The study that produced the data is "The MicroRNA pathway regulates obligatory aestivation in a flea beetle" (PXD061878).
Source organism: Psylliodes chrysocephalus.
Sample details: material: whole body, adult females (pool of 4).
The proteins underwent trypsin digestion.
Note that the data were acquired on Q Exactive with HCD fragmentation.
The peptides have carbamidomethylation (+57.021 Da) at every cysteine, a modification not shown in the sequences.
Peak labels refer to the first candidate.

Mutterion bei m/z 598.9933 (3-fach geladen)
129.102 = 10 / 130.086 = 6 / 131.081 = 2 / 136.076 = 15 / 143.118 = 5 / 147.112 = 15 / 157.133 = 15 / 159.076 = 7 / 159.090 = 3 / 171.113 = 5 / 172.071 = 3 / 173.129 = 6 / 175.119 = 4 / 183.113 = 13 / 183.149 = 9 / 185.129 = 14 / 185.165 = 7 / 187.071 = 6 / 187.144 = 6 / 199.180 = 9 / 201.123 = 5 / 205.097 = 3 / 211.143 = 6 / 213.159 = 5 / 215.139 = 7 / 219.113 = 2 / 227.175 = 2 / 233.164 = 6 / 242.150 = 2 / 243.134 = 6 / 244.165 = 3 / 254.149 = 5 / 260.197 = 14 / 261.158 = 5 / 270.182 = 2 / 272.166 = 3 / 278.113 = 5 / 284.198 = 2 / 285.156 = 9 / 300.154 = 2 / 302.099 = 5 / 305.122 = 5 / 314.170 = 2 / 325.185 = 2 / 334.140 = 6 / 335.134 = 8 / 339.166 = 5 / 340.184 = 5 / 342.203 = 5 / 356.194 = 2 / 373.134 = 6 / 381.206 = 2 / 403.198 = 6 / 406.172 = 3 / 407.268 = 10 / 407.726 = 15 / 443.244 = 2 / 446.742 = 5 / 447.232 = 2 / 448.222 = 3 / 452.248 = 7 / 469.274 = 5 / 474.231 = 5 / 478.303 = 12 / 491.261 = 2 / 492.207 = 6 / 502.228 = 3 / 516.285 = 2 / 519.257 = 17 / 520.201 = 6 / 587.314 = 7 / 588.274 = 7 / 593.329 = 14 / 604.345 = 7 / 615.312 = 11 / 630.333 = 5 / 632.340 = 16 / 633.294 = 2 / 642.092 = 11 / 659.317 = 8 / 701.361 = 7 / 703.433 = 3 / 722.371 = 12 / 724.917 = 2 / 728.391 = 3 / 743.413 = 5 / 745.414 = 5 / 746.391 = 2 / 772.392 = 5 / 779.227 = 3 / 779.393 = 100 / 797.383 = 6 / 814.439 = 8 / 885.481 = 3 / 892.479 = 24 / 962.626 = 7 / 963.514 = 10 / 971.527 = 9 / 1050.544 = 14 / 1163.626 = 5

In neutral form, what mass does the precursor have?
In daltons, 1793.958, from (m/z − 1.00728) × 3.

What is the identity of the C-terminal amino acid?
Lysine (K).

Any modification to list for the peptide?
Modifications to report: none.

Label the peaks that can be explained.
- y1 +K, 147.112
- y2 +L, 260.197
- y3 +F, 407.268
- y4 +A, 478.303
- y5 +D, 593.329
- y6 +E, 722.371
- y7 +G, 779.393
- y8 +L, 892.479
- y8++, 446.742
- y9 +A, 963.514
- y10 +S, 1050.544
- y11 +L, 1163.626
- b2 +LA, 185.129
- b5 +YNG, 519.257
- b6 +I, 632.340
- b7 +L, 745.414
- y1-H2O, 129.102
- y1-NH3, 130.086
- b5-NH3, 502.228
- b6-NH3, 615.312
- b7-NH3, 728.391
- b8-H2O, 814.439
- b9-H2O, 885.481
- a2, 157.133
- a5, 491.261
- a6, 604.345
- int SA-CO, 131.081
- int GI-CO, 143.118
- int SA, 159.076
- int GI, 171.113
- int NG, 172.071
- int LS-CO, 173.129
- int LS-H2O, 183.113
- int GE, 187.071
- int IL-CO, 199.180
- int LS, 201.123
- int AF, 219.113
- int IL, 227.175
- int FL-CO, 233.164
- int ALG, 242.150
- int FL, 261.158
- int YN, 278.113
- int GIL, 284.198
- int NGI, 285.156
- int LGE, 300.154
- int GED, 302.099
- int DAF, 334.140
- int YNG, 335.134
- int GEDA, 373.134
- int AYNG, 406.172
- int YNGI, 448.222
- Y immonium, 136.076

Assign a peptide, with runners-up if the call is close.
LAYNGILSALGEDAFLK
Confidence: 0.99

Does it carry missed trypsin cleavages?
Missed cleavages: none.

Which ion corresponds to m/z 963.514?
It is y9 at m/z 963.514: the last 9 residues (ALGEDAFLK), charge 1+.